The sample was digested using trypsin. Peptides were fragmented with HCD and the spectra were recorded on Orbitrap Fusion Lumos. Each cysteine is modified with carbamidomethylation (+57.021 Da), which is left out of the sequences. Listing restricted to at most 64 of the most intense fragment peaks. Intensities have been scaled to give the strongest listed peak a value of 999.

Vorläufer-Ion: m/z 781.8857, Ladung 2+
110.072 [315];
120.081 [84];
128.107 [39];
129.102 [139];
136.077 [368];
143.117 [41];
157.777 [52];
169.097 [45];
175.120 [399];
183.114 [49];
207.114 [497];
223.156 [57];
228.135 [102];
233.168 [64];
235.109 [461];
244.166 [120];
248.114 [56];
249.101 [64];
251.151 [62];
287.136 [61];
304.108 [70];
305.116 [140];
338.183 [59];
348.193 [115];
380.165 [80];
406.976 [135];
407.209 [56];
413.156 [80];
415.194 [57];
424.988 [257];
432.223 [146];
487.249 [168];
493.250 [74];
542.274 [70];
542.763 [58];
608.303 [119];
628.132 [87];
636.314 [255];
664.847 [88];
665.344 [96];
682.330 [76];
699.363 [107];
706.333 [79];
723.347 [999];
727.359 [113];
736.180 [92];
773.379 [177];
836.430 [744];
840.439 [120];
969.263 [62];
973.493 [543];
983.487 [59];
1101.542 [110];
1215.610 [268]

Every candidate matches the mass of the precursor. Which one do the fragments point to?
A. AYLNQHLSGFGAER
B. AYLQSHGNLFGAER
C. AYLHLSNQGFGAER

Answer: A

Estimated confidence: 99%
Peak annotations:
ion	m/z
y7	723.347
y8	836.430
y9	973.493
a2	207.114
b2	235.109
y1	175.120
immonium Y	136.077
immonium H	110.072
y6	636.314
precursor-NH3++	773.379
y9++	487.249
y4	432.223
b7	840.439
y11++	608.303
b3	348.193
b6	727.359
y10	1101.542
a6	699.363
int(LN)	228.135
y12++ isotope	665.344
y12++	664.847
immonium F	120.081
y10-H2O++	542.274
int(HL)	251.151
y2-NH3	287.136
int(HLS)	338.183
y10-NH3++	542.763
y4-NH3	415.194
int(HL-CO)	223.156